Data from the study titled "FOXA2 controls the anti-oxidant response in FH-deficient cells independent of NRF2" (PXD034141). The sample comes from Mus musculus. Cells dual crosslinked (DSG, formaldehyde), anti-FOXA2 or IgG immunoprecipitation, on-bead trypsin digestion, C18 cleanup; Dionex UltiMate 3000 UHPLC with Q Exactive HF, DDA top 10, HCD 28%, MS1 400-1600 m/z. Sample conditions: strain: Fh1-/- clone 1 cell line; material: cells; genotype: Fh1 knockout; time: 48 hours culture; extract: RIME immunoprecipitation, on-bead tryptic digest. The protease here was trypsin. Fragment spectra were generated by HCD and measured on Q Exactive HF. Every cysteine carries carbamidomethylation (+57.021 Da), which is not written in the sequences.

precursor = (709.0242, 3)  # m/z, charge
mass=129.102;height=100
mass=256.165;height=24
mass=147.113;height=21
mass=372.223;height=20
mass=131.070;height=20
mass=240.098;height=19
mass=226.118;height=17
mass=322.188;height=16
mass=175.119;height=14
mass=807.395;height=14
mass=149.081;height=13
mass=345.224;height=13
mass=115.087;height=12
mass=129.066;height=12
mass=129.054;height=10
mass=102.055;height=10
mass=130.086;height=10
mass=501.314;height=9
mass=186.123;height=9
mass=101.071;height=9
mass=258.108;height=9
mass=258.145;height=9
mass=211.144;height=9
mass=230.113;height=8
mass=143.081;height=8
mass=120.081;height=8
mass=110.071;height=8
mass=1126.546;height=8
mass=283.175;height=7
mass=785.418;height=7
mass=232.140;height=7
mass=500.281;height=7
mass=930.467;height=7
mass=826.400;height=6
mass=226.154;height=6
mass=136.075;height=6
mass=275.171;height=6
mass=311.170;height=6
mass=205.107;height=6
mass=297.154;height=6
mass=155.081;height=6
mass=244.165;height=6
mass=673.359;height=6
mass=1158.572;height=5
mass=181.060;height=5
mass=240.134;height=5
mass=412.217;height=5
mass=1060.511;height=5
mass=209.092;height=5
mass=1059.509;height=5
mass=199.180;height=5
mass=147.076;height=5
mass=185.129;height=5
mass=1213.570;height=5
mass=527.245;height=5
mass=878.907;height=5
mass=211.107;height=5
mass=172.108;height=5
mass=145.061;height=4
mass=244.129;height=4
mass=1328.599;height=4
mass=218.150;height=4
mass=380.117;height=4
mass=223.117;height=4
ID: AALLTQQADSPEDREPQQK - 99%
Modified residues: none | Molecular formula: C88H145N27O34 | Error: +2.8 ppm | Intensity explained: 38% | Backbone bonds with an ion: 10 of 18 | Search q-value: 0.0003 | Species: Mus musculus | Precursor neutral mass: 2124.051 Da
Assignments: 101.071 Q immonium, 102.055 E immonium, 115.087 a2, 129.102 y1-H2O, 130.086 y1-NH3, 143.081 b2, 147.113 y1, 256.165 b3, 258.145 y2-NH3, 275.171 y2, 500.281 y4, 785.418 y6, 878.907 y15²⁺, 1126.546 y9, 1213.570 y10, 1328.599 y11